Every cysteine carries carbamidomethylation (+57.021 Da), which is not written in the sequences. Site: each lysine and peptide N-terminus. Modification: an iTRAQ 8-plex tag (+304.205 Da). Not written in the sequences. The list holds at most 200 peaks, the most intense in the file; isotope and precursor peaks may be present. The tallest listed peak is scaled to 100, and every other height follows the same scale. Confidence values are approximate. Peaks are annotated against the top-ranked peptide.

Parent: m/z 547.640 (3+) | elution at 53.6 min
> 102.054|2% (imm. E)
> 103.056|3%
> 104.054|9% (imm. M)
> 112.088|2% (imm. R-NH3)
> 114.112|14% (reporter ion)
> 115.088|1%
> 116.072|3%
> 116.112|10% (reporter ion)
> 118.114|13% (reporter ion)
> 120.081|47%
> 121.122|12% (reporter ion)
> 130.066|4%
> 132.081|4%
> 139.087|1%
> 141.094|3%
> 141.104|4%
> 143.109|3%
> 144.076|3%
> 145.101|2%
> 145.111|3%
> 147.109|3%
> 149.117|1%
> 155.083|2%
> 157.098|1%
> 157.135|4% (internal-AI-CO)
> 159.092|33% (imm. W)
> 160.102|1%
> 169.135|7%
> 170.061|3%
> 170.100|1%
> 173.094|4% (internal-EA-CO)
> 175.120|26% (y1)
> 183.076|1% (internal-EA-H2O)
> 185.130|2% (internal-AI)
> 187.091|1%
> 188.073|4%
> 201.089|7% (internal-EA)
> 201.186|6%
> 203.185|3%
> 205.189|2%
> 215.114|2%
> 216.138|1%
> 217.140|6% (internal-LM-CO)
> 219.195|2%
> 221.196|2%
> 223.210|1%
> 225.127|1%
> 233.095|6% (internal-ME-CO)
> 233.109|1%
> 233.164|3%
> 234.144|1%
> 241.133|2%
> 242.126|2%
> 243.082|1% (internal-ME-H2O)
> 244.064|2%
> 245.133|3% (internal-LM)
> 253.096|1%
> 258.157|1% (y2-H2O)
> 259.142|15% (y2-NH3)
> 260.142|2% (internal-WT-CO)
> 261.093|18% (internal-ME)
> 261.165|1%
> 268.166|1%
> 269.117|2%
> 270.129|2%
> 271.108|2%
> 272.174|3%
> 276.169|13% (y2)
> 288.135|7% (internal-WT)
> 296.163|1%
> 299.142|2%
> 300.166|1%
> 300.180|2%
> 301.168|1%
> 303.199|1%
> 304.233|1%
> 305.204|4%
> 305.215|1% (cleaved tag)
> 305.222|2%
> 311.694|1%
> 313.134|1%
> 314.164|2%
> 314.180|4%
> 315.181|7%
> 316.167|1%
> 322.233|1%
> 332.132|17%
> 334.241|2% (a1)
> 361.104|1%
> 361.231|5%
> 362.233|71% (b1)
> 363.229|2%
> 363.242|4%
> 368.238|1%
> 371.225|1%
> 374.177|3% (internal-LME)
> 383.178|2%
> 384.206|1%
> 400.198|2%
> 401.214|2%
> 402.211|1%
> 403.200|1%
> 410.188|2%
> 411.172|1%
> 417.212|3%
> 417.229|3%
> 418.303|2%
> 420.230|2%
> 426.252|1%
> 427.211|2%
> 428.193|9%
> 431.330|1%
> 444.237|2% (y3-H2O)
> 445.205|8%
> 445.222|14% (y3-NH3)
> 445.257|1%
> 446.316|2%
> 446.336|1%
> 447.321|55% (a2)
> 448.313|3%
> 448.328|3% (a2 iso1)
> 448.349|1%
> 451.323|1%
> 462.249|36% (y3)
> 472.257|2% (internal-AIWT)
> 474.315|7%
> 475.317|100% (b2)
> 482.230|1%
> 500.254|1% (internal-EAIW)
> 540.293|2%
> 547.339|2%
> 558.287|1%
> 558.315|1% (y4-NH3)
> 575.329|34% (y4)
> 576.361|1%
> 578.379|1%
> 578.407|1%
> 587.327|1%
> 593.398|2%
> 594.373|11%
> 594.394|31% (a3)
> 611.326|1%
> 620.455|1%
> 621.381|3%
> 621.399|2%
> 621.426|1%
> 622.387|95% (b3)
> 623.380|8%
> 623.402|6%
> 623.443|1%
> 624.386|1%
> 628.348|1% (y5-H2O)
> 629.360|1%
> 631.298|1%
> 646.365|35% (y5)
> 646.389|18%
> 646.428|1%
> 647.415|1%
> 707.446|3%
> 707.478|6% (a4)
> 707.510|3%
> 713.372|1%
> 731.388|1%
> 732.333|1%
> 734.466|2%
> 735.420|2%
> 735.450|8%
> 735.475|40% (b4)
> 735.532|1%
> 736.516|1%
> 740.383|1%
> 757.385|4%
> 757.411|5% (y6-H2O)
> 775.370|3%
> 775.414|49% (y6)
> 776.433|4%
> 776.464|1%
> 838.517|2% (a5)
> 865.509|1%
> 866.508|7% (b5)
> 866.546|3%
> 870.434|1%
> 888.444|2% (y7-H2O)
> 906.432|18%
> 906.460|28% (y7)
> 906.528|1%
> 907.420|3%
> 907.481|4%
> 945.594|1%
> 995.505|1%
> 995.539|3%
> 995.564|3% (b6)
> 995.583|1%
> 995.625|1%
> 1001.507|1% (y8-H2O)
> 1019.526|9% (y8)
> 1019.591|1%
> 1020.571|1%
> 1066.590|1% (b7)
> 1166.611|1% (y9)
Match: GLFLMEAIWTR
Match confidence: very high, 99%
Modifications: only the fixed ones | Explained intensity: 67% | Backbone bonds with an ion: 10 of 10 | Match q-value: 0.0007 | Protein match: Trans-1,2-dihydrobenzene-1,2-diol dehydrogenase (BAX, A0ABI7Y9R1) | Taxon: Felis catus | Observed mass: 1639.898 Da | Stretches of unproven order: none

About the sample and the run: Source species: Felis catus. Experimental condition: time: 7 days post-infection. Proteins were subjected to digestion with trypsin. The instrument was TripleTOF 5600.